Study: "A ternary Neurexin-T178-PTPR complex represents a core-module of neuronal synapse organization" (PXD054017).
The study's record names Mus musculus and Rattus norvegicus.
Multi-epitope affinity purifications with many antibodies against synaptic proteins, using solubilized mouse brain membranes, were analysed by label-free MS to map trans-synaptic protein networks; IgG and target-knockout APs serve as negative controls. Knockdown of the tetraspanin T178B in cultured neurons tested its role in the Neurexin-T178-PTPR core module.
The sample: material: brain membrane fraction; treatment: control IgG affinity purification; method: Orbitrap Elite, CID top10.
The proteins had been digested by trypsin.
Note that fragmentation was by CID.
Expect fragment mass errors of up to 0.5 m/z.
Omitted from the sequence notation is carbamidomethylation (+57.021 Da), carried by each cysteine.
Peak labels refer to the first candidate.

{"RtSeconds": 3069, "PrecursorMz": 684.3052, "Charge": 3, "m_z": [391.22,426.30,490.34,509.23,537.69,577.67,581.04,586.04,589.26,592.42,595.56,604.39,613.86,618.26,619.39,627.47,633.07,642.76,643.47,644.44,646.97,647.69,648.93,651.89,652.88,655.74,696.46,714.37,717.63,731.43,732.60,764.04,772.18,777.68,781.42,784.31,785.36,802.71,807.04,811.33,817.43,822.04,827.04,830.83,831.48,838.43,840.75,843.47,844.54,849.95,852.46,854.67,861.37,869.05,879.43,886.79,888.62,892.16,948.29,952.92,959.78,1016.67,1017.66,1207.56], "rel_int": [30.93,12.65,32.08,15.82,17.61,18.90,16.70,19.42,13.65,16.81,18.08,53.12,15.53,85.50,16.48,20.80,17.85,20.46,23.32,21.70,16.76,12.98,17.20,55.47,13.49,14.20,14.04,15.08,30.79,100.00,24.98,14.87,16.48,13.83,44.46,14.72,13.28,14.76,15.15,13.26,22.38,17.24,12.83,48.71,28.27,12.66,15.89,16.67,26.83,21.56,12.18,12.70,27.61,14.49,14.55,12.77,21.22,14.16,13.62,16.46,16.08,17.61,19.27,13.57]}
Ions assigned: 391.22 [y3]; 490.34 [y4]; 509.23 [b9-H2O++ or y9++]; 604.39 [b11++]; 618.26 [y5]; 619.39 [y5 isotope]; 651.89 [b12-H2O++]; 714.37 [b6 or y6-NH3]; 717.63 [b13++]; 731.43 [y6]; 732.60 [y6 isotope]; 781.42 [b14++]; 822.04 [b15-H2O++]; 830.83 [b15++]; 844.54 [y7]; 861.37 [b7]; 879.43 [b16-H2O++]; 888.62 [b16++]; 952.92 [b17++]; 1207.56 [b11]
Best hit: NHDEMSFSSGDIIQVDEK - 0.99
PTMs: none
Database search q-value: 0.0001
Measured neutral mass: 2049.894 Da